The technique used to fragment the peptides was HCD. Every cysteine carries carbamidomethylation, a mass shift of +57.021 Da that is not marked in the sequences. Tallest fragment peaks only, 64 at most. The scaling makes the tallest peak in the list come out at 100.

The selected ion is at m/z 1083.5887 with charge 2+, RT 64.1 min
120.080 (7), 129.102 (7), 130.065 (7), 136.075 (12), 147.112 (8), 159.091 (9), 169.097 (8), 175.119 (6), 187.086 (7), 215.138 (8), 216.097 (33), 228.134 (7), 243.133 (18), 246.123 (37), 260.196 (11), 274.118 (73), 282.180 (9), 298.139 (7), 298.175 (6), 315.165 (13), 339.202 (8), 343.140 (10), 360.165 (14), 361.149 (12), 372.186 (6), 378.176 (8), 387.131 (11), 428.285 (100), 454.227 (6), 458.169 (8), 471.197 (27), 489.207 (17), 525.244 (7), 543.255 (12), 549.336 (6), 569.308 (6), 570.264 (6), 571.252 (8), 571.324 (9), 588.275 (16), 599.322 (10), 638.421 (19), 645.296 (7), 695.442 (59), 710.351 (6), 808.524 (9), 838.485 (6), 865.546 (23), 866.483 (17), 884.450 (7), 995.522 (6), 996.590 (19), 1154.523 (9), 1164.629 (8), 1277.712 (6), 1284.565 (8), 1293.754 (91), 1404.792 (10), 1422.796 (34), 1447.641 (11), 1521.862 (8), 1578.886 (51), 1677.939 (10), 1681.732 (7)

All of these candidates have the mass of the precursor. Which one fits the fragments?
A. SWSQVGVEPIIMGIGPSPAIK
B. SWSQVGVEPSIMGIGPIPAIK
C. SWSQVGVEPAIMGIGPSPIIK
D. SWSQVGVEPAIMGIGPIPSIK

SWSQVGVEPSIMGIGPIPAIK, option B. Matched ions (b and y): 13 for A, 18 for B, 12 for C and 12 for D.

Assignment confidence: confident
Labelled peaks: 147.112 -> y1, 260.196 -> y2, 428.285 -> y4, 638.421 -> y6, 695.442 -> y7, 808.524 -> y8, 865.546 -> y9, 996.590 -> y10, 1293.754 -> y13, 1422.796 -> y14, 1521.862 -> y15, 1578.886 -> y16, 1677.939 -> y17, 274.118 -> b2, 361.149 -> b3, 489.207 -> b4, 588.275 -> b5, 645.296 -> b6, 129.102 -> y1-H2O, 1404.792 -> y14-H2O, 343.140 -> b3-H2O, 471.197 -> b4-H2O, 570.264 -> b5-H2O, 571.252 -> b5-NH3, 246.123 -> a2, 169.097 -> internal PA, 216.097 -> internal SQ, 228.134 -> internal QV, 282.180 -> internal IPA, 298.175 -> internal PSI, 315.165 -> internal SQV, 372.186 -> internal SQVG, 599.322 -> internal PSIMGI, 159.091 -> imm(W)